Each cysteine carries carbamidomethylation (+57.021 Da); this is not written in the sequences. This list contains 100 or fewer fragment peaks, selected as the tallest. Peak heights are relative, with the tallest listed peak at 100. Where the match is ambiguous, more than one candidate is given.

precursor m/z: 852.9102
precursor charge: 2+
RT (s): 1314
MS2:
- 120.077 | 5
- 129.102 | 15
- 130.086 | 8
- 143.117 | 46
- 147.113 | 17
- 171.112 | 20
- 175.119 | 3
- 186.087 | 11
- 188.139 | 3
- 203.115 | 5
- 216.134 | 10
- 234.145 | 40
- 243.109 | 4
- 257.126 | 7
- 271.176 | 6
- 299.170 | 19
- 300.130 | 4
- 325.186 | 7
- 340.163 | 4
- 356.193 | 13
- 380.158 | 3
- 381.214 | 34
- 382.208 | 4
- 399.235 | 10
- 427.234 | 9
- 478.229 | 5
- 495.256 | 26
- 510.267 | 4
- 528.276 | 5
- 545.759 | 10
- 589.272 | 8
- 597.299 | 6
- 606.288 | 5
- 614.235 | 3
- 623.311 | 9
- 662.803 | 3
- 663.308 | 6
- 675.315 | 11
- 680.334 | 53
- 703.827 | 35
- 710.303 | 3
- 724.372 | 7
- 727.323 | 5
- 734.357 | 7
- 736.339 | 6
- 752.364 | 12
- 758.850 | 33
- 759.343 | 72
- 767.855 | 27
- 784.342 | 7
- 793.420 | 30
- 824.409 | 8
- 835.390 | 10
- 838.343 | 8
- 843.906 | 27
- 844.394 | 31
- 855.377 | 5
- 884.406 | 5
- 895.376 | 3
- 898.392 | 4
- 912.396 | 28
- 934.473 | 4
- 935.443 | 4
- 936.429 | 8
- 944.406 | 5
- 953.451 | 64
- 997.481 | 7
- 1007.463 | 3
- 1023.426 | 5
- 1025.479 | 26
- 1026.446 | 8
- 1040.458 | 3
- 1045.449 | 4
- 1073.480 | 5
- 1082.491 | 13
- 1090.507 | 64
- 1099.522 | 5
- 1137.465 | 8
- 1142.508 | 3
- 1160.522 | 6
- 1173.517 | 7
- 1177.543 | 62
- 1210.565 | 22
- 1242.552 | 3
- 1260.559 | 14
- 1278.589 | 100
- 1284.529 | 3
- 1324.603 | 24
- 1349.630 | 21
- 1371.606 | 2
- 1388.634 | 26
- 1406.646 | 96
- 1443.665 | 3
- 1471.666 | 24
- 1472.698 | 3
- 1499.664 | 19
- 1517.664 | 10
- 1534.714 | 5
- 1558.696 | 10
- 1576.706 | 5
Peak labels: y11 1278.589; y13 1406.646; y14-NH3++ 759.343; y8 953.451; y9 1090.507; y10 1177.543; y6 680.334; a2 143.117; y2 234.145; y13++ 703.827; y3 381.214; y14-H2O++ 758.850; precursor-NH3++ 844.394; y7 793.420; b9 912.396; precursor-H2O++ 843.906; y14++ 767.855; y4 495.256; y13-H2O 1388.634; b10 1025.479; b13 1324.603; b14 1471.666; b12 1210.565; y12 1349.630; b2 171.112; b3 299.170; y1 147.113; y1-H2O 129.102; y11-H2O 1260.559; b4 356.193; b11 1082.491; b8 752.364; internal-QG 186.087; y12++ 675.315; y14-NH3 1517.664; y9++ 545.759; b15 1558.696; y2-H2O 216.134; a5 399.235; b5 427.234; y5 623.311; y8-NH3 936.429; y15++ 824.409; y1-NH3 130.086; y10++ 589.272; internal-QGA 257.126; a10 997.481; b8-H2O 734.357; a8 724.372; a3 271.176; y10-NH3 1160.522; b14++ 736.339; b7-H2O 597.299; y6-NH3 663.308; y4-NH3 478.229; y5-NH3 606.288; y14 1534.714; y9-NH3 1073.480; b6 528.276; a9 884.406; y8-H2O 935.443; b6-H2O 510.267; internal-GQN 300.130; internal-QN 243.109; b13++ 662.803; b9-NH3 895.376; b10-H2O 1007.463
Suggested sequence: GIQGATSHCLGQNFSK
Chance of being right: 0.99
Matched intensity: 89%; Cleavages seen: 15 of 15; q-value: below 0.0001; Protein: Proline--tRNA ligase (SMACR_01158, A0A8S8ZFQ8); Organism: Sordaria macrospora

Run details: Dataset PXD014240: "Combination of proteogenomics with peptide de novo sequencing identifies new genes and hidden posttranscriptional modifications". Sample origin: Sordaria macrospora. Experimental condition: strain: R19027 (wild type); genotype: wild type; genome: PRJNA391581; material: mycelium; time: 7 days; medium: BMM liquid medium; method: trypsin digestion, pH 8. Digested with trypsin.